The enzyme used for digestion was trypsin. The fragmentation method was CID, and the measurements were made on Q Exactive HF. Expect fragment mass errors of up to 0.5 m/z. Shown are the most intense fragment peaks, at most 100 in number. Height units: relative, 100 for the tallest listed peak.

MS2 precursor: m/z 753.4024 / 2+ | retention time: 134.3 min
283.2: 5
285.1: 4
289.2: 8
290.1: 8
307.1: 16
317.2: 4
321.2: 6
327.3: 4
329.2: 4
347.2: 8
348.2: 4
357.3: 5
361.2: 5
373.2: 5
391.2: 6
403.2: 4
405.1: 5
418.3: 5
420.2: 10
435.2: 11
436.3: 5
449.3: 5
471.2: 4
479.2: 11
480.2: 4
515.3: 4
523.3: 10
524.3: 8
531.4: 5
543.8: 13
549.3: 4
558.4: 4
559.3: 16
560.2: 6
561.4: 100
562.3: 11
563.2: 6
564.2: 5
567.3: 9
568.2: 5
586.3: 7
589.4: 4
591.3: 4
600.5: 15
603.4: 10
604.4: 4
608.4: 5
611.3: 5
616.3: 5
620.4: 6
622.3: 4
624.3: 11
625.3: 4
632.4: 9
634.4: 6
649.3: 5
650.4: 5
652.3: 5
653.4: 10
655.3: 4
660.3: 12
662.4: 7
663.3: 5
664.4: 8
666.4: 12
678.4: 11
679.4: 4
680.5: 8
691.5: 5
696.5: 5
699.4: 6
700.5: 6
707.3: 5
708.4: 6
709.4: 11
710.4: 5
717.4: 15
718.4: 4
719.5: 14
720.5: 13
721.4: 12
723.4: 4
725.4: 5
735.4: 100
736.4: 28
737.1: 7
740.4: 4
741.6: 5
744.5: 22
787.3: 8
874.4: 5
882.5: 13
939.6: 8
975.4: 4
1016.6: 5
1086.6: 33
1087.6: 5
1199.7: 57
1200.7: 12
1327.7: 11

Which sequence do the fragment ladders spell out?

The neutral mass is 1504.790 Da for the 2+ precursor at m/z 753.4024.

y ladder (C-terminus first), start = water + proton (19.018):
y2 307.1: +288.1 = a gap that could be C(+57.02) + Q
y3 420.2: +113.1 = L/I
y4 567.3: +147.1 = F
y5 624.3: +57.0 = G
y6 787.3: +163.0 = Y
y7 874.4: +87.1 = S
y8 975.4: +101.0 = T
Delta mass, final y ion to intact peptide (MH+): 530.4 = a gap that could be E + P, or L/I + L/I, after taking off the terminal +304.21

b series, N-terminal residue first, counted from a proton (1.007):
b1 418.3: +417.3 = L/I with the terminal +304.21
b2 531.4: +113.1 = L/I
b3 632.4: +101.0 = T
b4 719.5: +87.1 = S
b5 882.5: +163.0 = Y
b6 939.6: +57.1 = G
b7 1086.6: +147.0 = F
b8 1199.7: +113.1 = L/I
b9 1327.7: +128.0 = Q
Interval from the last b ion to the full peptide (MH+ less H2O): 160.1 = C(+57.02)

The peptide assignment is [+304.2071]-LLTSYGFIQC[+57.0215], for which the calculated mass is 1504.792 Da. The masses do not tell L from I, so that choice is not read from the ladders.

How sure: 99%
Assigned peaks: 289.2 = y2-H2O, 290.1 = y2-NH3, 307.1 = y2, 403.2 = y3-NH3, 418.3 = b1, 420.2 = y3, 531.4 = b2, 549.3 = y4-H2O, 567.3 = y4, 624.3 = y5, 625.3 = y5 isotope, 632.4 = b3, 691.5 = a4, 719.5 = b4, 744.5 = prec-H2O 2+, 787.3 = y6, 874.4 = y7, 882.5 = b5, 939.6 = b6, 975.4 = y8, 1086.6 = b7, 1087.6 = b7 isotope, 1199.7 = b8, 1200.7 = b8 isotope, 1327.7 = b9